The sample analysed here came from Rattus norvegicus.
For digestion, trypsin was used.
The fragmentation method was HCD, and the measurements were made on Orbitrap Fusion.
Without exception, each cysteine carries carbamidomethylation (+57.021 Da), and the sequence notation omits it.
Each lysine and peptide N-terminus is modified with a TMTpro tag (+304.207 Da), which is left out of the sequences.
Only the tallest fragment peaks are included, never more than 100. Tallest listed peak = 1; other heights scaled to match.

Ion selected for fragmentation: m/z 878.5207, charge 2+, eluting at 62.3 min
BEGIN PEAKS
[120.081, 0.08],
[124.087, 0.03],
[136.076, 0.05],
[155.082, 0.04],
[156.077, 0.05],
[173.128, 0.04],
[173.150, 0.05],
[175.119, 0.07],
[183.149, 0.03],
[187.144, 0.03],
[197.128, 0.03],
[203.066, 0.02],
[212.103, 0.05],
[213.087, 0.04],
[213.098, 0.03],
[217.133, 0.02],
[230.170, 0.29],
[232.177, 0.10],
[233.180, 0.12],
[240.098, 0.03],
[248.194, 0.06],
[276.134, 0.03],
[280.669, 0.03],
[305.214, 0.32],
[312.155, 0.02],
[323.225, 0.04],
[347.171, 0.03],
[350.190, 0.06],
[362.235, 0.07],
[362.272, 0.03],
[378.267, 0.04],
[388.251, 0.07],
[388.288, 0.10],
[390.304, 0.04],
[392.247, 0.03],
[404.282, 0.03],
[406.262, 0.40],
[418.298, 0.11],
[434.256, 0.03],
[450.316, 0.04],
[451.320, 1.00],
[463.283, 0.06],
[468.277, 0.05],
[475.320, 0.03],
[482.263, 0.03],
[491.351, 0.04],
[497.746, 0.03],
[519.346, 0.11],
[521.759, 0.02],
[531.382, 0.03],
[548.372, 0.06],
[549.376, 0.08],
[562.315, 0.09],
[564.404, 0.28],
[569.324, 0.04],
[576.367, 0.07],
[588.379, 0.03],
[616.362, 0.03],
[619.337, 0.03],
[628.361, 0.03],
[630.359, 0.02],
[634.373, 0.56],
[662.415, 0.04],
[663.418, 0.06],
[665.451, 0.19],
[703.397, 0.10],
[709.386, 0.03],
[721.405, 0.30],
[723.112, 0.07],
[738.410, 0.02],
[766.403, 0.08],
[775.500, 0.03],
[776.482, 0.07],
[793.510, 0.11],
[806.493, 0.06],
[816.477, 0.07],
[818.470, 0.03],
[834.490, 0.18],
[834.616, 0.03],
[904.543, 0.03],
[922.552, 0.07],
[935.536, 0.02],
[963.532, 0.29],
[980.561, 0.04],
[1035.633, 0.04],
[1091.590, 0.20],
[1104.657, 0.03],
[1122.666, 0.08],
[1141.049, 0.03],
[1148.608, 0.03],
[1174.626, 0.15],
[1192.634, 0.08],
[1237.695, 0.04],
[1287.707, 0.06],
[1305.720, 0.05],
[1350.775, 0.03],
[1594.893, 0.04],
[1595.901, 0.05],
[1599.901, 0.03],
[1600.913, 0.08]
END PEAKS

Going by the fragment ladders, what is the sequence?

The precursor at m/z 878.5207, charge 2+, has a neutral mass of 1755.027 Da.

Series: y; read from: C-terminus; start: water plus a proton (19.018):
y1 451.320: +432.302 = K(+304.21)
y2 564.404: +113.084 = L/I
y3 665.451: +101.047 = T
y4 793.510: +128.059 = Q
y5 922.552: +129.042 = E
y6 1035.633: +113.081 = L/I
y7 1122.666: +87.033 = S
y8 1237.695: +115.029 = D
y9 1350.775: +113.080 = L/I
Subtracting the last y ion from MH+: 405.26 = T with the terminal +304.21

From a start of one proton (1.007), the b ions read from the N-terminal end:
b1 406.262: +405.255 = T with the terminal +304.21
b2 519.346: +113.084 = L/I
b3 634.373: +115.027 = D
b4 721.405: +87.032 = S
b5 834.490: +113.085 = L/I
b6 963.532: +129.042 = E
b7 1091.590: +128.058 = Q
b8 1192.634: +101.044 = T
b9 1305.720: +113.086 = L/I
Going from the last b ion to the whole peptide (MH+ minus water): 432.30 = K(+304.21)

The match is TLDSLEQTIK (calculated mass 1755.028 Da). The masses do not tell L from I, so that choice is not read from the ladders.

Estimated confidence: 0.99
Annotated peaks: 203.066 -> int. DS, 305.214 -> tag ion, 378.267 -> a1, 406.262 -> b1, 451.320 -> y1, 491.351 -> a2, 519.346 -> b2, 564.404 -> y2, 616.362 -> b3-H2O, 634.373 -> b3, 665.451 -> y3, 703.397 -> b4-H2O, 721.405 -> b4, 775.500 -> y4-H2O, 776.482 -> y4-NH3, 793.510 -> y4, 806.493 -> a5, 816.477 -> b5-H2O, 834.490 -> b5, 904.543 -> y5-H2O, 922.552 -> y5, 935.536 -> a6, 963.532 -> b6, 1035.633 -> y6, 1091.590 -> b7, 1104.657 -> y7-H2O, 1122.666 -> y7, 1174.626 -> b8-H2O, 1192.634 -> b8, 1237.695 -> y8, 1287.707 -> b9-H2O, 1305.720 -> b9, 1350.775 -> y9